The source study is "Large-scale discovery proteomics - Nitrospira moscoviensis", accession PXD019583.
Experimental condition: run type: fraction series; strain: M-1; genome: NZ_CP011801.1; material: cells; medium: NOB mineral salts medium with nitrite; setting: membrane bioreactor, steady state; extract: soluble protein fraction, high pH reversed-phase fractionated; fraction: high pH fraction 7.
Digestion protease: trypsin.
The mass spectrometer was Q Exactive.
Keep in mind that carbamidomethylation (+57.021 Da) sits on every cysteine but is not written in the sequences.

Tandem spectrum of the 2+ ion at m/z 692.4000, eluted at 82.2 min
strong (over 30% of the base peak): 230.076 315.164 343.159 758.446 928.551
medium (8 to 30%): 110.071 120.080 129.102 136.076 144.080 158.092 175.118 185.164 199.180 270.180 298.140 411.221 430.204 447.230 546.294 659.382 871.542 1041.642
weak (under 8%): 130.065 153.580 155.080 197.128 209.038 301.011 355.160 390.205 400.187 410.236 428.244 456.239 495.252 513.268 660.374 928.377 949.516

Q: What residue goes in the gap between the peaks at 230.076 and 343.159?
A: The gap is 113.083, which matches leucine or isoleucine (L/I), residue mass 113.084.

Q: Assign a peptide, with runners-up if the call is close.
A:
1. GGDLIGIVLVGSGAR, probability 99%

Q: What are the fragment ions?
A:
158.09: y1-NH3
175.12: y1
230.08: b3
270.18: internal GIV
315.16: a4
343.16: b4
390.21: y4
430.20: y5-NH3
447.23: y5
456.24: b5
495.25: b6-H2O
513.27: b6
546.29: y6
659.38: y7
758.45: y8
871.54: y9
928.55: y10
1041.64: y11

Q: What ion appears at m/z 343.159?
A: The annotation at m/z 343.159 is b4, which stands for the first 4 residues (GGDL), charge 1+.

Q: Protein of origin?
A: Polymerase nucleotidyl transferase domain-containing protein (NITMOv2_1696, A0A0K2GAX1), residues 52 to 66.

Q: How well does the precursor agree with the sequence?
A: Calculated m/z 692.4014 implies an error of -2.0 ppm.

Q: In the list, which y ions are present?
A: y1, y4, y5, y6, y7, y8, y9, y10 and y11.